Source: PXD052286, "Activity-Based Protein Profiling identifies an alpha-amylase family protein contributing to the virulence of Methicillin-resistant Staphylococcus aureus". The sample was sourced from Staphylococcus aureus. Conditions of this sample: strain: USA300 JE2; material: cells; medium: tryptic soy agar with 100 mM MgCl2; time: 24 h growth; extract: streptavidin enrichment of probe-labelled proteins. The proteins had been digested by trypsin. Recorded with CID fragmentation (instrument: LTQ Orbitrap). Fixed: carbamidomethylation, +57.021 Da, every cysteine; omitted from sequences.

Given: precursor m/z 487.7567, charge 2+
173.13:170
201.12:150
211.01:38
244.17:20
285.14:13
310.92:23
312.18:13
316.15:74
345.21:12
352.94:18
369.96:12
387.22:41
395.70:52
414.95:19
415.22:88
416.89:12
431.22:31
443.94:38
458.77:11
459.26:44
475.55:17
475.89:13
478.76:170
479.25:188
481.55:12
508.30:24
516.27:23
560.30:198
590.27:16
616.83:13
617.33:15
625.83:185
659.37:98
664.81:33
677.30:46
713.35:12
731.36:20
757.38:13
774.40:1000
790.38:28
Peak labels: 244.17 = y2 +PK | 345.21 = y3 +T | 459.26 = y4 +N | 560.30 = y5 +T | 659.37 = y6 +V | 774.40 = y7 +D | 201.12 = b2 +SI | 316.15 = b3 +D | 415.22 = b4 +V | 516.27 = b5 +T | 731.36 = b7 +NT | 757.38 = y7-NH3 | 713.35 = b7-H2O | 173.13 = a2 | 387.22 = a4 | 478.76 = parent-H2O++ | 479.25 = parent-NH3++
Best hit: SIDVTNTPK (85%)
Explained intensity: 77% | Precursor neutral mass: 973.499 Da | Stretches of unproven order: S1-I2, P8-K9